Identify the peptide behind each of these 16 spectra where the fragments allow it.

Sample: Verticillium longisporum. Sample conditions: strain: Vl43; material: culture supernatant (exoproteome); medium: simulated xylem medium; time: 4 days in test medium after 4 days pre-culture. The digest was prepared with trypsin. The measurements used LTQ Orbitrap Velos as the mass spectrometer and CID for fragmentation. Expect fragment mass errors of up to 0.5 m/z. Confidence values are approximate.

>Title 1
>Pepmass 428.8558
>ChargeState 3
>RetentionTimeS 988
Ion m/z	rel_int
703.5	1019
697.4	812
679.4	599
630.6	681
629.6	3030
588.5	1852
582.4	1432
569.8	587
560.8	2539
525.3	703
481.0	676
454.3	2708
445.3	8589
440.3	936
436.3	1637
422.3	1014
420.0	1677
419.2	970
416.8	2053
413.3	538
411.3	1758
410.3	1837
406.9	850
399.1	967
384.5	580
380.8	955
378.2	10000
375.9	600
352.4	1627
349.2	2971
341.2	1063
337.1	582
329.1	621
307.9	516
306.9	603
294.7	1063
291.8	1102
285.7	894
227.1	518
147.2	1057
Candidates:
#1 KN[+0.9840]GESADGFAC[+57.0215]K (0.95)
Calculated mass: 1283.5452 Da
Mass error: +0.3 ppm
Share of listed intensity explained: 61%
Bonds covered: 5 of 11
Precursor neutral mass: 1283.546 Da
Residues whose order the peaks leave open: K1-A6, A10-C11
Matched peaks: 147.2 y1+; 378.2 y3+; 525.3 y4+; 582.4 y5+; 291.8 y5++; 697.4 y6+; 349.2 y6++; 588.5 b6+; 294.7 b6++; 703.5 b7+; 352.4 b7++; 380.8 b8++; 454.3 b9++; 679.4 y6-H2O+; 375.9 y7-H2O++; 413.3 b4-NH3+; 285.7 b6-H2O++; 445.3 b9-H2O++; 481.0 b10-H2O++

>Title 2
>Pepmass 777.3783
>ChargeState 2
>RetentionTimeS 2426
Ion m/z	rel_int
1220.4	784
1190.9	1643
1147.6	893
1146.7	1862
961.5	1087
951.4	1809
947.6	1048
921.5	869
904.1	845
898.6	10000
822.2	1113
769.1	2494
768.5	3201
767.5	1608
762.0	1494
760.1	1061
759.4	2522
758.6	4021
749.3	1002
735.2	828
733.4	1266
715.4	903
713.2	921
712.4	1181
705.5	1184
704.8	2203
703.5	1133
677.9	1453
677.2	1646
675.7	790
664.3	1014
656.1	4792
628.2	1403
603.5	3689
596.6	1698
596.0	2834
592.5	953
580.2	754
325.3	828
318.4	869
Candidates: not identified
Precursor neutral mass: 1552.742 Da

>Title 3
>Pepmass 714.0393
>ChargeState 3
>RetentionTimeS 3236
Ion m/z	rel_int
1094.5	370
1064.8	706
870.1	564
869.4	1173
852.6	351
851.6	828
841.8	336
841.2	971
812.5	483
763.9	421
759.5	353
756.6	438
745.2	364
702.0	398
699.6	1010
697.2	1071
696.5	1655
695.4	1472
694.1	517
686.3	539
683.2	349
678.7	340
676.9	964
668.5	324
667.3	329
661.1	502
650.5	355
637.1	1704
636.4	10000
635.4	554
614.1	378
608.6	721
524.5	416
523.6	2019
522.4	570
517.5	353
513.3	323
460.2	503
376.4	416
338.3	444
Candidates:
#1 DATTAGPVGVPQPQN[+0.9840]AISIFR (0.40)
#2 DATTAGPVGVPQPQ[+0.9840]NAISIFR (0.40)
#3 DATTAGPVGVPQ[+0.9840]PQNAISIFR (0.05)
The peaks do not settle the modification site.
Precursor neutral mass: 2139.096 Da
Matched peaks, taking the likeliest candidate: 522.4 y4+; 635.4 y5+; 523.6 y9++; 636.4 y11++; 763.9 y14++; 812.5 y15++; 841.2 y16++; 460.2 b5+; 869.4 b10+; 1094.5 b12+; 676.9 y12-H2O++; 695.4 b8-H2O+

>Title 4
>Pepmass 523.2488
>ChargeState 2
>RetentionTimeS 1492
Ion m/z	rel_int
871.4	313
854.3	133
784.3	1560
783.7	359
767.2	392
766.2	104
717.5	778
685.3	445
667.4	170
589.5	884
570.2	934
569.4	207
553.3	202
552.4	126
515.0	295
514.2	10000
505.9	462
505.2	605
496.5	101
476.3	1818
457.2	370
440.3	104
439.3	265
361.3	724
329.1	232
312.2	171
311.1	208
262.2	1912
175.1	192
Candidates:
#1 [+27.9949]-NGEQLDVSR (0.85)
#2 none of these (0.15)
Calculated mass: 1044.4836 Da
Mass error: -0.5 ppm
Share of listed intensity explained: 87%
Bonds covered: 6 of 8
Precursor neutral mass: 1044.483 Da
Residues whose order the peaks leave open: N1-E3
Matched peaks: 175.1 y1+; 262.2 y2+; 361.3 y3+; 476.3 y4+; 589.5 y5+; 717.5 y6+; 329.1 b3+; 457.2 b4+; 570.2 b5+; 685.3 b6+; 784.3 b7+; 871.4 b8+; 311.1 b3-H2O+; 439.3 b4-H2O+; 553.3 b5-NH3+; 514.2 precursor-H2O++

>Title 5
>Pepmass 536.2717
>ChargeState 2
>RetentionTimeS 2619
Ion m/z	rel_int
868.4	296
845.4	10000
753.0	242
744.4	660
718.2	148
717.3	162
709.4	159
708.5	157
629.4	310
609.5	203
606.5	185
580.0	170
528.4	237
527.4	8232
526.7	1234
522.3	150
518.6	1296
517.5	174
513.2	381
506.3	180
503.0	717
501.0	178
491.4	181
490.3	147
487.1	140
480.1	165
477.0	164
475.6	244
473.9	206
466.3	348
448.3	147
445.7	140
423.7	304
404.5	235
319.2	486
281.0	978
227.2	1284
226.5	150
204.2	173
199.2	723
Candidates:
#1 LITDYFN[+0.9840]GK (0.99)
Calculated mass: 1070.5284 Da
Mass error: +0.4 ppm
Share of listed intensity explained: 71%
Bonds covered: 6 of 8
Precursor neutral mass: 1070.529 Da
Residues whose order the peaks leave open: G8-K9
Matched peaks: 319.2 y3+; 466.3 y4+; 629.4 y5+; 744.4 y6+; 845.4 y7+; 227.2 b2+; 868.4 b7+; 199.2 a2+; 527.4 precursor-H2O++

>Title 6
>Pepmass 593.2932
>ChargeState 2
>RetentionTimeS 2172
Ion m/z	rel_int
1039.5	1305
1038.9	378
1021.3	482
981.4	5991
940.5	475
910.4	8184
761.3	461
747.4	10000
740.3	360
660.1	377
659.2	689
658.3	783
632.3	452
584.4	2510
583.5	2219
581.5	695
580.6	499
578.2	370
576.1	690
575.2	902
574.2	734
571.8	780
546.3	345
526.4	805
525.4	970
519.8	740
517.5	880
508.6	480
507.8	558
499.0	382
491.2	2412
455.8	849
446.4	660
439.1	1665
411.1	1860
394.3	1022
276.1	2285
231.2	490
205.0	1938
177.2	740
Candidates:
#1 GFAYN[+0.9840]DASLVK (0.99)
Calculated mass: 1184.5714 Da
Mass error: +0.4 ppm
Share of listed intensity explained: 74%
Bonds covered: 8 of 10
Precursor neutral mass: 1184.572 Da
Residues whose order the peaks leave open: G1-F2, S8-L9
Matched peaks: 446.4 y4+; 517.5 y5+; 632.3 y6+; 747.4 y7+; 910.4 y8+; 455.8 y8++; 981.4 y9+; 491.2 y9++; 205.0 b2+; 276.1 b3+; 439.1 b4+; 740.3 b7+; 940.5 b9+; 1039.5 b10+; 1021.3 b10-H2O+; 177.2 a2+; 411.1 a4+; 584.4 precursor-H2O++

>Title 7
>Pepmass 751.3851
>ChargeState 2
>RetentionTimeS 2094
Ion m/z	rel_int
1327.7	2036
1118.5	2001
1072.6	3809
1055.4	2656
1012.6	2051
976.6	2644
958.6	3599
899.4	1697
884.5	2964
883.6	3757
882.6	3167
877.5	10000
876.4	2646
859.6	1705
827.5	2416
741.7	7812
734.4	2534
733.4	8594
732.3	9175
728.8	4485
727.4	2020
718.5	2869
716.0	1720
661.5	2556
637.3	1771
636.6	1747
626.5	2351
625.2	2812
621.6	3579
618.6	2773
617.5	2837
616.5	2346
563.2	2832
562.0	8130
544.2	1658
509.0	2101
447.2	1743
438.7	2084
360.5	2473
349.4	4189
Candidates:
#1 AAIQAAVDSIN[+0.9840]SGQR (0.98)
Calculated mass: 1500.7532 Da
Mass error: +1.6 ppm
Share of listed intensity explained: 29%
Bonds covered: 9 of 14
Precursor neutral mass: 1500.756 Da
Residues whose order the peaks leave open: A2-Q4, D8-S9, G13-Q14
Matched peaks: 360.5 y3+; 447.2 y4+; 562.0 y5+; 877.5 y8+; 976.6 y9+; 1118.5 y11+; 716.0 y14++; 625.2 b7+; 827.5 b9+; 1055.4 b11+; 1327.7 b14+

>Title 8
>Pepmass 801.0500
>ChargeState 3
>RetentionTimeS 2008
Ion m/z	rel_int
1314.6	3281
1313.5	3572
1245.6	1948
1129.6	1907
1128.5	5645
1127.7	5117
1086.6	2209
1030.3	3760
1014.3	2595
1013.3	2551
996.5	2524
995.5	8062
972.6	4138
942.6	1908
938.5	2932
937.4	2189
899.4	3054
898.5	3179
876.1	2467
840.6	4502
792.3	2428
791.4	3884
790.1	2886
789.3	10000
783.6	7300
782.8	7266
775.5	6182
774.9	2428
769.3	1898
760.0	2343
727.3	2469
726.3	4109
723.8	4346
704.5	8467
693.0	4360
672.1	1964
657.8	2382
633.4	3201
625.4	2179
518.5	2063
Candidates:
#1 QTLDAC[+57.0215]KPE[+14.0157]VSYGYAADGNSIK (0.80)
#2 none of these (0.20)
Precursor neutral mass: 2400.128 Da
Matched peaks: 518.5 y5+; 633.4 y6+; 704.5 y7+; 775.5 y8+; 938.5 y9+; 995.5 y10+; 1245.6 y12+; 625.4 y17+++; 972.6 y18++; 1030.3 y19++; 1086.6 y20++; 942.6 b17++; 840.6 b15-H2O++; 876.1 b16-H2O++; 996.5 y10+ isotope

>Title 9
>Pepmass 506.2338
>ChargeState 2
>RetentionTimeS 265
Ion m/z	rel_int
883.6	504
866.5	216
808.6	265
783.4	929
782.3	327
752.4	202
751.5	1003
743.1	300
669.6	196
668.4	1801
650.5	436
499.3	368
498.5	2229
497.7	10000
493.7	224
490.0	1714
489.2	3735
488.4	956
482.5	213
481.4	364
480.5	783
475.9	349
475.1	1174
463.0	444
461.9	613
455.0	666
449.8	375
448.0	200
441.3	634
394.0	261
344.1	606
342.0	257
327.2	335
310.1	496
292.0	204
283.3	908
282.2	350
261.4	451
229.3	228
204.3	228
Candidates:
#1 NNN[+0.9840]GNHVGGK (0.95)
Calculated mass: 1010.4530 Da
Mass error: +0.1 ppm
Share of listed intensity explained: 47%
Bonds covered: 4 of 9
Precursor neutral mass: 1010.453 Da
Residues whose order the peaks leave open: G4-V7, G9-K10
Matched peaks: 204.3 y2+; 261.4 y3+; 668.4 y7+; 783.4 y8+; 229.3 b2+; 344.1 b3+; 751.5 b7+; 808.6 b8+; 650.5 y7-H2O+; 327.2 b3-NH3+; 497.7 precursor-H2O++; 669.6 y7+ isotope; 752.4 b7+ isotope

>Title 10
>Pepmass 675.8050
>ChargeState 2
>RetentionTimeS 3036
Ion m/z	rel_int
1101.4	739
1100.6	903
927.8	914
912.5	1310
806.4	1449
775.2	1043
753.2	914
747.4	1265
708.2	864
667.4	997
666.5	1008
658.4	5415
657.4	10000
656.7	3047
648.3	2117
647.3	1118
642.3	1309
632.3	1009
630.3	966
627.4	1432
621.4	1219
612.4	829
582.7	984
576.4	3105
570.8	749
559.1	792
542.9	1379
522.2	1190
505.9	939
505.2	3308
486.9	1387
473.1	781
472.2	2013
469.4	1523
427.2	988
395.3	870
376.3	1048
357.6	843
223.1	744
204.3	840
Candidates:
#1 YSFFMVAEGN[+0.9840]GK (0.95)
Calculated mass: 1349.5962 Da
Mass error: -0.5 ppm
Share of listed intensity explained: 27%
Bonds covered: 6 of 11
Precursor neutral mass: 1349.595 Da
Residues whose order the peaks leave open: Y1-S2, M5-V6, G9-N10, G11-K12
Matched peaks: 204.3 y2+; 376.3 y4+; 505.2 y5+; 576.4 y6+; 806.4 y8+; 1100.6 y10+; 775.2 b6+; 559.1 y6-NH3+; 223.1 a2+; 648.3 a5+; 747.4 a6+; 1101.4 y10+ isotope

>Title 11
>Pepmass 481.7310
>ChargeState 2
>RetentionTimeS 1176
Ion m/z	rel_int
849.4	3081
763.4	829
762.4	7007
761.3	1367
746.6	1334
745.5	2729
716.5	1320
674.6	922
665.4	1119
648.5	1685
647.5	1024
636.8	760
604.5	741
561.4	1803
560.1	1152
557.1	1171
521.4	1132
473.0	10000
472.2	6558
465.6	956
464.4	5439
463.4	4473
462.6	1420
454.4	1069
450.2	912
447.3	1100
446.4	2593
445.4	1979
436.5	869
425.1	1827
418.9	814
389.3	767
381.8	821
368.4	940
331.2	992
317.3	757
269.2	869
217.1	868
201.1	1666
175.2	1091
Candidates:
#1 ISNSDN[+0.9840]GVR (0.90)
Calculated mass: 961.4465 Da
Mass error: +1.0 ppm
Share of listed intensity explained: 41%
Bonds covered: 7 of 8
Precursor neutral mass: 961.447 Da
Residues whose order the peaks leave open: G7-V8
Matched peaks: 175.2 y1+; 331.2 y3+; 446.4 y4+; 561.4 y5+; 648.5 y6+; 762.4 y7+; 381.8 y7++; 849.4 y8+; 201.1 b2+; 604.5 a6+; 473.0 precursor-H2O++; 763.4 y7+ isotope

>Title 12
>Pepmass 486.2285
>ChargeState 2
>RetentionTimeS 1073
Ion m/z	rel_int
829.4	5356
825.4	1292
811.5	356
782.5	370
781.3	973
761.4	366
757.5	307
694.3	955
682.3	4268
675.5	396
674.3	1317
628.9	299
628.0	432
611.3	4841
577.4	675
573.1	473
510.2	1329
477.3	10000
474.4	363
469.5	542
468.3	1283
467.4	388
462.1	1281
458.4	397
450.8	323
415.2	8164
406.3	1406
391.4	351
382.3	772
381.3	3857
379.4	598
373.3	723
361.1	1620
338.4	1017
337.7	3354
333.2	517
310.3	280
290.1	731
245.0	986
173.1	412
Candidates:
#1 AAFATEAM[+31.9898]K (0.85)
#2 none of these (0.15)
Calculated mass: 970.4430 Da
Mass error: -0.6 ppm
Share of listed intensity explained: 73%
Bonds covered: 8 of 8
Precursor neutral mass: 970.442 Da
Residues whose order the peaks leave open: none
Matched peaks: 310.3 y2+; 381.3 y3+; 510.2 y4+; 611.3 y5+; 682.3 y6+; 829.4 y7+; 415.2 y7++; 450.8 y8++; 290.1 b3+; 361.1 b4+; 462.1 b5+; 825.4 b8+; 406.3 y7-H2O++; 573.1 b6-H2O+; 477.3 precursor-H2O++; 382.3 y3+ isotope

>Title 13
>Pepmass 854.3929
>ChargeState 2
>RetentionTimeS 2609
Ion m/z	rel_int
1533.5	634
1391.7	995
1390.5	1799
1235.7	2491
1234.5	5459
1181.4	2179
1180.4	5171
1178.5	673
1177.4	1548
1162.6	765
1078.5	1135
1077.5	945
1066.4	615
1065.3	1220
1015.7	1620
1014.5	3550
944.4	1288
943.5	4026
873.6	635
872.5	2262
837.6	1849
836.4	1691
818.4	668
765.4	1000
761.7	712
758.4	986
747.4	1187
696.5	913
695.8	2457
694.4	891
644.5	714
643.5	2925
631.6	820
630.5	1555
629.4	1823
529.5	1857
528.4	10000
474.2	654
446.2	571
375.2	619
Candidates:
#1 WMGVGYAANDDPE[+14.0157]IR (0.85)
#2 none of these (0.15)
Calculated mass: 1706.7723 Da
Mass error: -0.6 ppm
Share of listed intensity explained: 88%
Bonds covered: 12 of 14
Precursor neutral mass: 1706.771 Da
Residues whose order the peaks leave open: P12-I14
Matched peaks: 528.4 y4+; 643.5 y5+; 758.4 y6+; 872.5 y7+; 943.5 y8+; 1014.5 y9+; 1177.4 y10+; 1234.5 y11+; 1390.5 y13+; 695.8 y13++; 761.7 y14++; 375.2 b3+; 474.2 b4+; 694.4 b6+; 765.4 b7+; 836.4 b8+; 1065.3 b10+; 1180.4 b11+; 1533.5 b14+; 747.4 b7-H2O+; 818.4 b8-H2O+; 1162.6 b11-H2O+; 446.2 a4+; 529.5 y4+ isotope; 644.5 y5+ isotope; 873.6 y7+ isotope; 944.4 y8+ isotope; 1015.7 y9+ isotope; 1066.4 b10+ isotope; 1178.5 y10+ isotope; 1181.4 b11+ isotope; 1235.7 y11+ isotope; 1391.7 y13+ isotope

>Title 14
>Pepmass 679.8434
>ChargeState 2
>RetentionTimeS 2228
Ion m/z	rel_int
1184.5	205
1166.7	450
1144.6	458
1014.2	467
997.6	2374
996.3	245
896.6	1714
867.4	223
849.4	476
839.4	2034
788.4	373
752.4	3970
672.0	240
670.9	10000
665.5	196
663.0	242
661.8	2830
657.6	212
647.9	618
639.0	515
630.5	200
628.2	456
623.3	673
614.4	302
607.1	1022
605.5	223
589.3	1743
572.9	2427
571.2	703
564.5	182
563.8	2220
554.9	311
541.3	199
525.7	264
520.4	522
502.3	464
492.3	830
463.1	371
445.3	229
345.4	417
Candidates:
#1 LTM[+15.9949]TGSPYFGLR (0.99)
Calculated mass: 1357.6700 Da
Mass error: +1.6 ppm
Share of listed intensity explained: 79%
Bonds covered: 9 of 11
Precursor neutral mass: 1357.672 Da
Residues whose order the peaks leave open: P7-Y8, G10-L11
Matched peaks: 345.4 y3+; 492.3 y4+; 752.4 y6+; 839.4 y7+; 896.6 y8+; 997.6 y9+; 1144.6 y10+; 572.9 y10++; 623.3 y11++; 463.1 b4+; 520.4 b5+; 607.1 b6+; 867.4 b8+; 1184.5 b11+; 563.8 y10-H2O++; 445.3 b4-H2O+; 502.3 b5-H2O+; 589.3 b6-H2O+; 849.4 b8-H2O+; 1166.7 b11-H2O+; 670.9 precursor-H2O++

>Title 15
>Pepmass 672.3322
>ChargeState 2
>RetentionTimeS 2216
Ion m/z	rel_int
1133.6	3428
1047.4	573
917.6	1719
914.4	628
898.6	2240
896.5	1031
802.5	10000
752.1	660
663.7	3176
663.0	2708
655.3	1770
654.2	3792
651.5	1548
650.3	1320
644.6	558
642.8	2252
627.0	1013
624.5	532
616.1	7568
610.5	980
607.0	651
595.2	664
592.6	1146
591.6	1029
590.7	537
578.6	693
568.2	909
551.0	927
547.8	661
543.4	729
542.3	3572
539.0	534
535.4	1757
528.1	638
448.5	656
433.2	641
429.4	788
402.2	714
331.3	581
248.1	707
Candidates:
#1 LPSQ[+0.9840]DPIGSSWR (0.98)
Calculated mass: 1342.6517 Da
Mass error: -1.4 ppm
Share of listed intensity explained: 51%
Bonds covered: 6 of 11
Precursor neutral mass: 1342.650 Da
Residues whose order the peaks leave open: S3-Q4, P6-G8, S10-R12
Matched peaks: 535.4 y4+; 802.5 y7+; 917.6 y8+; 1133.6 y10+; 616.1 y11++; 542.3 b5+; 896.5 b9+; 607.0 y11-H2O++; 663.7 precursor-H2O++; 543.4 b5+ isotope

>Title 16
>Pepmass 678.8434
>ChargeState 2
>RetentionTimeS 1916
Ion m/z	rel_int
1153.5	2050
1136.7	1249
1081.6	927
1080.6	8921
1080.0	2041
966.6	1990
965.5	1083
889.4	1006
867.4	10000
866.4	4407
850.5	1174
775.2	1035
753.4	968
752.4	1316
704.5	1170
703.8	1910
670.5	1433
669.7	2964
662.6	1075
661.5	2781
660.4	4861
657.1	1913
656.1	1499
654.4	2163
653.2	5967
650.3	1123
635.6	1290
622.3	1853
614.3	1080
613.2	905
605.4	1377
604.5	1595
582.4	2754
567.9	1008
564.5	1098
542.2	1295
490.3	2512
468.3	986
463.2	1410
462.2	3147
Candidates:
#1 LYNVN[+0.9840]VANTYGK (0.95)
Calculated mass: 1355.6721 Da
Mass error: +0.1 ppm
Share of listed intensity explained: 54%
Bonds covered: 9 of 11
Precursor neutral mass: 1355.672 Da
Residues whose order the peaks leave open: T9-Y10, G11-K12
Matched peaks: 468.3 y4+; 582.4 y5+; 653.2 y6+; 752.4 y7+; 867.4 y8+; 966.6 y9+; 1080.6 y10+; 622.3 y11++; 490.3 b4+; 704.5 b6+; 775.2 b7+; 889.4 b8+; 1153.5 b10+; 462.2 a4+; 669.7 precursor-H2O++; 1081.6 y10+ isotope